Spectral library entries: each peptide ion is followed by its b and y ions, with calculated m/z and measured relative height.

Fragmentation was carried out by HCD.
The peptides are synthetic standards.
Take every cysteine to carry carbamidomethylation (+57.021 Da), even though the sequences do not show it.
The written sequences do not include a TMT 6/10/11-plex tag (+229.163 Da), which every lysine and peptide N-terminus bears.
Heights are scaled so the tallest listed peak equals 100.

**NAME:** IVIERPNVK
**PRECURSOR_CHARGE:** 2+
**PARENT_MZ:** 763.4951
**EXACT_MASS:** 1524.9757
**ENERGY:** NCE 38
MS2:
[1183.736,44] (y(8))
[1150.715,8] (b(8))
[1084.668,21] (y(7))
[1051.646,5] (b(7))
[971.584,11] (y(6))
[842.541,22] (y(5))
[840.550,27] (b(5))
[686.440,100] (y(4))
[684.449,34] (b(4))
[592.372,8] (y(8)²⁺)
[589.387,4] (y(3))
[575.861,5] (b(8)²⁺)
[555.407,27] (b(3))
[542.837,4] (y(7)²⁺)
[526.327,5] (b(7)²⁺)
[475.344,12] (y(2))
[442.323,59] (b(2))
[421.774,36] (y(5)²⁺)
[376.276,56] (y(1))
[343.254,82] (b(1))

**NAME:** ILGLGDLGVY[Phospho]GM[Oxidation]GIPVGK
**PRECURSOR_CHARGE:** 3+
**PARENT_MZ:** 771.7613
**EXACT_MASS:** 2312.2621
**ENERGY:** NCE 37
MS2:
[1367.717,3] (b(11))
[1310.696,4] (b(10))
[1067.666,13] (b(9))
[968.598,28] (b(8))
[911.576,12] (b(7))
[798.492,25] (b(6))
[683.465,2] (b(5))
[629.418,100] (y(4))
[626.444,7] (b(4))
[532.366,11] (y(3))
[513.360,5] (b(3))
[456.338,5] (b(2))
[433.297,32] (y(2))
[376.276,8] (y(1))
[343.254,6] (b(1))
[315.213,11] (y(4)²⁺)

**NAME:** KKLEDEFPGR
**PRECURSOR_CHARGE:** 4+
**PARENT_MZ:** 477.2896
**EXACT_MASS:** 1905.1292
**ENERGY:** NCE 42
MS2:
[962.458,8] (y(8))
[849.374,8] (y(7))
[720.331,15] (y(6))
[715.945,19] (b(6)²⁺)
[660.361,5] (y(9)²⁺)
[651.423,36] (b(5)²⁺)
[605.304,56] (y(5))
[593.910,4] (b(4)²⁺)
[587.428,2] (b(1))
[578.013,7] (b(9)³⁺)
[529.389,1] (b(3)²⁺)
[526.655,6] (b(7)³⁺)
[477.632,38] (b(6)³⁺)
[476.262,42] (y(4))
[472.847,2] (b(2)²⁺)
[434.618,100] (b(5)³⁺)
[396.276,13] (b(4)³⁺)
[353.262,4] (b(3)³⁺)
[329.193,55] (y(3))
[315.567,9] (b(2)³⁺)
[294.218,6] (b(1)²⁺)
[232.140,9] (y(2))
[175.119,57] (y(1))
[165.100,5] (y(3)²⁺)

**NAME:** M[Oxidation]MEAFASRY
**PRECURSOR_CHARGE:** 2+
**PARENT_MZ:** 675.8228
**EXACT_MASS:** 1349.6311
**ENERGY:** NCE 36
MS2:
[1013.463,7] (b(7))
[974.440,100] (y(8))
[926.431,23] (b(6))
[855.394,37] (b(5))
[843.400,44] (y(7))
[714.357,100] (y(6))
[708.326,53] (b(4))
[643.320,87] (y(5))
[637.289,26] (b(3))
[585.286,13] (b(8)²⁺)
[508.246,7] (b(2))
[496.251,15] (y(4))
[425.214,12] (y(3))
[377.206,20] (b(1))
[338.182,11] (y(2))
[322.164,6] (y(5)²⁺)
[182.081,20] (y(1))

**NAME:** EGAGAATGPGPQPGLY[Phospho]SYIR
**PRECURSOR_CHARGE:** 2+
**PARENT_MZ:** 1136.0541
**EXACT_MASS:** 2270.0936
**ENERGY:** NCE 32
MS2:
[1912.895,7] (y(19))
[1784.837,7] (y(17))
[1733.810,2] (b(16))
[1727.815,4] (y(16))
[1656.778,10] (y(15))
[1585.741,17] (y(14))
[1490.780,4] (b(15))
[1484.693,20] (y(13))
[1427.672,29] (y(12))
[1377.696,4] (b(14))
[1330.619,15] (y(11))
[1273.598,22] (y(10))
[1223.622,66] (b(12))
[1095.563,10] (b(11))
[1048.486,100] (y(8))
[998.510,27] (b(10))
[951.434,8] (y(7))
[941.489,6] (b(9))
[894.412,4] (y(6))
[844.436,59] (b(8))
[793.374,2] (y(14)²⁺)
[787.415,63] (b(7))
[781.328,10] (y(5))
[742.850,4] (y(13)²⁺)
[714.340,8] (y(12)²⁺)
[686.367,63] (b(6))
[615.330,59] (b(5))
[544.293,28] (b(4))
[538.298,12] (y(4))
[487.271,35] (b(3))
[451.266,8] (y(3))
[416.234,19] (b(2))
[359.213,47] (b(1))
[288.203,7] (y(2))
[175.119,51] (y(1))

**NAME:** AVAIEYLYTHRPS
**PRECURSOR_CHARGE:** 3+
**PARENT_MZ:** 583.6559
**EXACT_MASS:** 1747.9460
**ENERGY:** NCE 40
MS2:
[1165.564,3] (y(9))
[1036.521,7] (y(8))
[989.587,3] (b(7))
[876.503,21] (b(6))
[873.458,15] (y(7))
[760.374,48] (y(6))
[713.440,99] (b(5))
[597.310,38] (y(5))
[584.397,56] (b(4))
[496.263,24] (y(4))
[471.313,100] (b(3))
[400.276,33] (b(2))
[380.690,4] (y(6)²⁺)
[359.204,13] (y(3))
[301.207,15] (b(1))
[299.159,6] (y(5)²⁺)
[248.635,9] (y(4)²⁺)
[203.103,7] (y(2))

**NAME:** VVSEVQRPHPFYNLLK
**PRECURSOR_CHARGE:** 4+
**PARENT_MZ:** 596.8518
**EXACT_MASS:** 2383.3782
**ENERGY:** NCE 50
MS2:
[1124.662,2] (b(8))
[1027.610,2] (b(7))
[879.550,3] (y(5))
[871.509,15] (b(6))
[821.475,2] (y(11)²⁺)
[753.425,3] (b(11)²⁺)
[743.450,23] (b(5))
[716.487,7] (y(4))
[679.891,2] (b(10)²⁺)
[644.382,58] (b(4))
[631.364,57] (b(9)²⁺)
[602.444,11] (y(3))
[562.835,12] (b(8)²⁺)
[562.339,4] (y(7)²⁺)
[515.339,21] (b(3))
[514.309,27] (b(7)²⁺)
[489.360,59] (y(2))
[428.307,31] (b(2))
[376.276,100] (y(1))
[329.239,51] (b(1))

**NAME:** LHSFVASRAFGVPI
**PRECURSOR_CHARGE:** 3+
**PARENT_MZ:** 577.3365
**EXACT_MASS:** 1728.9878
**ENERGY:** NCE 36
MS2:
[1016.589,4] (y(10))
[917.520,7] (y(9))
[884.519,2] (b(6))
[846.483,2] (y(8))
[813.482,2] (b(5))
[751.427,51] (b(12)²⁺)
[714.414,3] (b(4))
[701.893,96] (b(11)²⁺)
[673.383,4] (b(10)²⁺)
[599.848,2] (b(9)²⁺)
[567.345,5] (b(3))
[564.330,3] (b(8)²⁺)
[480.313,7] (b(2))
[357.710,5] (b(4)²⁺)
[343.254,12] (b(1))
[284.176,6] (b(3)²⁺)
[240.660,4] (b(2)²⁺)
[229.155,100] (y(2))

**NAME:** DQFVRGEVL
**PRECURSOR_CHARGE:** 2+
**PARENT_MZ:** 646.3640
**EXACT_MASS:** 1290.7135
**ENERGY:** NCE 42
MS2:
[1061.558,1] (b(7))
[947.531,55] (y(8))
[819.472,9] (y(7))
[719.393,44] (b(4))
[672.404,6] (y(6))
[620.324,100] (b(3))
[580.817,6] (b(8)²⁺)
[573.336,11] (y(5))
[531.282,49] (b(7)²⁺)
[473.256,74] (b(2))
[466.761,8] (b(6)²⁺)
[438.250,23] (b(5)²⁺)
[345.197,74] (b(1))
[231.170,17] (y(2))
[132.102,11] (y(1))